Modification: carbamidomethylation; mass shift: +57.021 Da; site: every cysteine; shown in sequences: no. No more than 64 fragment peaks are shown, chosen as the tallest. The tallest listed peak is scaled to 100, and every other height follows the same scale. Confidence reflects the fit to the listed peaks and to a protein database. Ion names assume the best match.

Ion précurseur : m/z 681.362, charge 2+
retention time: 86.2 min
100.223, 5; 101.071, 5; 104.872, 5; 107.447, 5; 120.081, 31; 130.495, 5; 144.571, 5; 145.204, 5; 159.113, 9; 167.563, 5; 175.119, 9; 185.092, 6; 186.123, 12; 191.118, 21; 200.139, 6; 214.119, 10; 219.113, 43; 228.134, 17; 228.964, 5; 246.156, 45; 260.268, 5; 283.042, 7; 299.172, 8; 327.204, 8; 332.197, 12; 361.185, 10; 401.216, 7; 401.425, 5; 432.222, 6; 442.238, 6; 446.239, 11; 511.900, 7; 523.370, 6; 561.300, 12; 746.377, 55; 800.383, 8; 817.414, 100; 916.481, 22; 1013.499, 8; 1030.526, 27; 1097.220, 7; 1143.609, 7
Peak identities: 175.12 y1, 246.16 y2, 361.19 y3, 561.30 y5, 746.38 y7, 817.41 y8, 916.48 y9, 1030.53 y10, 1143.61 y11, 219.11 b2, 332.20 b3, 446.24 b4, 800.38 y8-NH3, 1013.50 y10-NH3, 191.12 a2, 186.12 int NV-CO, 200.14 int LN-CO, 214.12 int NV, 228.13 int LN, 299.17 int ALN, 327.20 int LNV, 101.07 imm(Q), 120.08 imm(F)
Candidates, best first:
#1 FALNVAGQSLDAR - 99%
Formula: C59H96N18O19
Matched intensity: 81%
Bonds covered: 9 of 12
Protein match: Peroxisomal bifunctional enzyme (EHHADH, A0A671Z256)
Residues: 183-195
Taxon: Sparus aurata
Order not fixed by the main ion series: F1-A2, G7-Q8, S9-L10

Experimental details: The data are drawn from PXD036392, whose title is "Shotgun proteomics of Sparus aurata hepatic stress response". The sample under study is from Sparus aurata. The sample: material: liver; trial: net handling; time: 45 days. Protein cleavage by trypsin. Run on Q Exactive.